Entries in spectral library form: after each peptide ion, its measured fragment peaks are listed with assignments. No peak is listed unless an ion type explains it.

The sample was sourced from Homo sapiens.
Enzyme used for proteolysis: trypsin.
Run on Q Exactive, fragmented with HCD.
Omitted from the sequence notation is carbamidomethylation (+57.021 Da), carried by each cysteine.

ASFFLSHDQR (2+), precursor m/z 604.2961
	131.081:0.040 <a2>
	158.092:0.026 <y1-NH3>
	159.076:0.054 <b2>
	175.119:0.113 <y1>
	201.123:0.013 <int LS>
	207.112:0.084 <int SF-CO>
	225.098:0.044 <int SH>
	233.164:0.066 <int FL-CO>
	235.108:0.081 <int SF>
	253.093:0.054 <int HD>
	261.159:0.030 <int FL>
	267.149:0.184 <int FF-CO>
	285.167:0.044 <y2-H2O>
	286.151:0.068 <y2-NH3>
	288.134:0.474 <b3-H2O>
	295.144:0.101 <int FF>
	303.177:1.000 <y2>
	306.144:0.154 <b3>
	321.651:0.063 <y5 2+>
	340.125:0.093 <int SHD>
	378.193:0.085 <y6 2+>
	382.173:0.076 <int SFF>
	418.204:0.097 <y3>
	425.218:0.092 <a4>
	435.201:0.015 <b4-H2O>
	442.724:0.014 <y7-H2O 2+>
	451.728:0.092 <y7 2+>
	453.211:0.089 <b4>
	525.261:0.080 <y8 2+>
	538.237:0.026 <y4-NH3>
	555.263:0.175 <y4>
	568.775:0.043 <y9 2+>
	595.294:0.014 <precursor-H2O 2+>
	624.283:0.040 <y5-H2O>
	625.263:0.050 <y5-NH3>
	642.295:0.736 <y5>
	737.367:0.035 <y6-H2O>
	738.359:0.037 <y6-NH3>
	755.378:0.622 <y6>
	885.427:0.039 <y7-NH3>
	902.448:0.394 <y7>
	905.418:0.046 <b8>
	1049.518:0.096 <y8>
Assignment confidence: 99%

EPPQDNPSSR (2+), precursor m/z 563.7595
	158.092:0.016 <y1-NH3>
	175.119:0.095 <y1>
	195.113:0.017 <int PP>
	198.124:0.084 <int PQ-CO>
	199.108:0.303 <a2>
	209.092:0.458 <b2-H2O>
	226.119:0.236 <int PQ>
	227.103:0.087 <b2>
	244.093:0.019 <int QD>
	262.151:0.075 <y2>
	306.145:0.049 <b3-H2O>
	323.171:0.052 <int PPQ>
	341.146:0.207 <int PQD>
	349.183:0.071 <y3>
	393.183:0.023 <y7-H2O 2+>
	402.186:0.017 <y7 2+>
	428.230:0.027 <y4-H2O>
	429.209:0.067 <y4-NH3>
	434.200:0.019 <b4-H2O>
	441.706:0.030 <y8-H2O 2+>
	442.199:0.250 <y8-NH3 2+>
	446.236:0.844 <y4>
	450.712:0.477 <y8 2+>
	455.188:0.134 <int PQDN>
	499.238:0.293 <y9 2+>
	542.269:0.023 <y5-H2O>
	543.254:0.053 <y5-NH3>
	549.231:0.030 <b5-H2O>
	560.279:0.599 <y5>
	657.295:0.026 <y6-H2O>
	658.283:0.034 <y6-NH3>
	675.305:0.557 <y6>
	786.338:0.151 <y7-NH3>
	803.364:0.281 <y7>
	865.376:0.075 <b8>
	882.402:0.038 <y8-H2O>
	883.393:0.118 <y8-NH3>
	900.417:1.000 <y8>
Assignment confidence: 99%

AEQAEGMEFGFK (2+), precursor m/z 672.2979
	129.102:0.556 <y1-H2O>
	130.087:0.123 <y1-NH3>
	147.113:0.249 <y1>
	172.108:0.114 <int QA-CO>
	173.092:0.785 <a2>
	183.076:0.147 <b2-H2O>
	187.072:0.098 <int EG>
	189.069:0.071 <int GM>
	200.103:0.178 <int QA>
	201.087:0.695 <b2>
	240.098:0.215 <int EQ-H2O>
	258.108:0.188 <int EQ>
	261.091:0.085 <int ME>
	294.181:0.211 <y2>
	300.102:0.075 <int EGM-H2O>
	301.151:0.049 <a3>
	311.135:0.240 <b3-H2O>
	312.118:0.130 <b3-NH3>
	318.111:0.105 <int EGM>
	329.145:0.553 <b3>
	351.202:0.584 <y3>
	400.183:0.171 <b4>
	498.271:0.730 <y4>
	563.256:0.463 <y10-H2O 2+>
	609.301:0.104 <y5-H2O>
	627.313:0.354 <y5>
	758.354:0.164 <y6>
	815.375:1.000 <y7>
	926.406:0.192 <y8-H2O>
	944.417:0.605 <y8>
	1015.456:0.690 <y9>
	1126.490:0.296 <y10-NH3>
	1143.508:0.111 <y10>
Assignment confidence: 99%

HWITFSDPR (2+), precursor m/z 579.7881
	158.092:0.018 <y1-NH3>
	159.092:0.050 <imm W>
	175.119:0.155 <y1>
	249.122:0.010 <int TF>
	254.161:0.030 <y2-H2O>
	255.145:0.068 <y2-NH3>
	272.171:1.000 <y2>
	296.150:0.186 <a2>
	300.170:0.016 <int WI>
	324.145:0.259 <b2>
	419.218:0.070 <b3-H2O>
	437.229:0.057 <b3>
	451.183:0.011 <int TFSD>
	520.265:0.019 <b4-H2O>
	538.277:0.017 <b4>
	722.343:0.034 <y6>
	835.432:0.062 <y7>
	869.389:0.025 <b7-H2O>
	887.403:0.046 <b7>
	1021.512:0.033 <y8>
Assignment confidence: 99%